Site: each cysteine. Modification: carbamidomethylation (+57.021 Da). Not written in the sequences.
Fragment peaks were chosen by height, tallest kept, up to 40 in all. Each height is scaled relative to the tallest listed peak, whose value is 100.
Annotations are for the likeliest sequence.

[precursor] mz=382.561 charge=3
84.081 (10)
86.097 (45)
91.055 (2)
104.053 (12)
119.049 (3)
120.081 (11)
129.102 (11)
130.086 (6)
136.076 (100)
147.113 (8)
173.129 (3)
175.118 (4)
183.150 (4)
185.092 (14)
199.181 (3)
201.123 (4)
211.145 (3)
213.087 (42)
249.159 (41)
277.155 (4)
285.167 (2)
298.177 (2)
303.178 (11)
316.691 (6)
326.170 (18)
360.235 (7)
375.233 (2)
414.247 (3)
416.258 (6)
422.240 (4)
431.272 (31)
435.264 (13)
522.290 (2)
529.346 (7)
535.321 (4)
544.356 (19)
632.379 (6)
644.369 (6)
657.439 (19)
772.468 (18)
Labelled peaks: [(147.113, "y1"), (360.235, "y3"), (431.272, "y4"), (544.356, "y5"), (657.439, "y6"), (772.468, "y7"), (435.264, "y8(2+)"), (277.155, "b2"), (129.102, "y1-H2O"), (130.086, "y1-NH3"), (414.247, "y4-NH3"), (249.159, "a2"), (183.150, "internal-LP-CO"), (185.092, "internal-PD-CO"), (211.145, "internal-LP"), (213.087, "internal-PD"), (285.167, "internal-AGR"), (326.170, "internal-LPD"), (84.081, "imm(K-NH3)"), (86.097, "imm(L/I)"), (136.076, "imm(Y)")]
Plausible peptides:
1) YLPDLIAGRK: 99%
Molecular formula: C53H88N14O14
Theoretical neutral mass: 1144.6604 Da
Intensity explained: 81%
Protein: Uncharacterized protein (DPMN_024711, A0A9D4LRV9)
Location: 593-602
Species: Dreissena polymorpha
Observed mass: 1144.661 Da

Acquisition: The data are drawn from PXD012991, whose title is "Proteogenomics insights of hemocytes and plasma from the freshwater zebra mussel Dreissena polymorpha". Origin (species): Dreissena polymorpha. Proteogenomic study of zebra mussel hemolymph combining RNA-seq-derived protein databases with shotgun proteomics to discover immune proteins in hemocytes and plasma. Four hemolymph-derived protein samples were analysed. Digested with trypsin. The instrument was Q Exactive.